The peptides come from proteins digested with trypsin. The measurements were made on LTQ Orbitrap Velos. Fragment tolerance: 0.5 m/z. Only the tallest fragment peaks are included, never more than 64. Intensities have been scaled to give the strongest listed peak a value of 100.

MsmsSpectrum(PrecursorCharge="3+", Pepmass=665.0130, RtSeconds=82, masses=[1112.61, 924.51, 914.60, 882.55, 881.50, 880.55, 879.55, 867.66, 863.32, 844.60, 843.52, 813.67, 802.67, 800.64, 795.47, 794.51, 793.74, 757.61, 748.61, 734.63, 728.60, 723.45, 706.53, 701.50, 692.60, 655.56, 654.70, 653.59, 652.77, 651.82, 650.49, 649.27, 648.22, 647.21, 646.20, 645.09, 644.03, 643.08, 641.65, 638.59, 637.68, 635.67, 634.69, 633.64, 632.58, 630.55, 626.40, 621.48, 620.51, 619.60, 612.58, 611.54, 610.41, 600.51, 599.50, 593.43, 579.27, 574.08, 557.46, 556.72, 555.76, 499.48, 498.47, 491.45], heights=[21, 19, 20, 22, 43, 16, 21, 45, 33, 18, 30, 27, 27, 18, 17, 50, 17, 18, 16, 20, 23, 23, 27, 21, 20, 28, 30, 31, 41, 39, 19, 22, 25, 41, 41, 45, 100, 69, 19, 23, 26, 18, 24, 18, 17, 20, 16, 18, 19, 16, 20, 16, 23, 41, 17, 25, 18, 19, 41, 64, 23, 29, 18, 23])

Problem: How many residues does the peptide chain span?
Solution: It contains 17 residues.

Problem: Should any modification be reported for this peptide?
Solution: Yes, specifically acetylation on the N-terminus.

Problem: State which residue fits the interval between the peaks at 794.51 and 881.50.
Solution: The separation is 86.99, consistent with serine (S) at residue mass 87.03.

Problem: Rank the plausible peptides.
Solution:
- [+42.0106]-MGHIELASPTAHIWFLK [99%]

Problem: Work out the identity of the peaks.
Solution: y9²⁺ at 556.72, y4 at 593.43, y10²⁺ at 600.51, b5 at 610.41, y12²⁺ at 692.60, y5 at 706.53, b6 at 723.45, b7 at 794.51, b7 13C at 795.47, y14²⁺ at 813.67, y6 at 843.52, y6 13C at 844.60, b15²⁺ at 867.66, b8 at 881.50, b8 13C at 882.55, y7 at 914.60, y9 at 1112.61

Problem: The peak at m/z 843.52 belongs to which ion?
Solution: The signal at m/z 843.52 corresponds to y6, namely the last 6 residues (HIWFLK), charge 1+.

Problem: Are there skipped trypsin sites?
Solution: None present.

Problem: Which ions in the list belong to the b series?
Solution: b5, b6, b7, b8 and b15.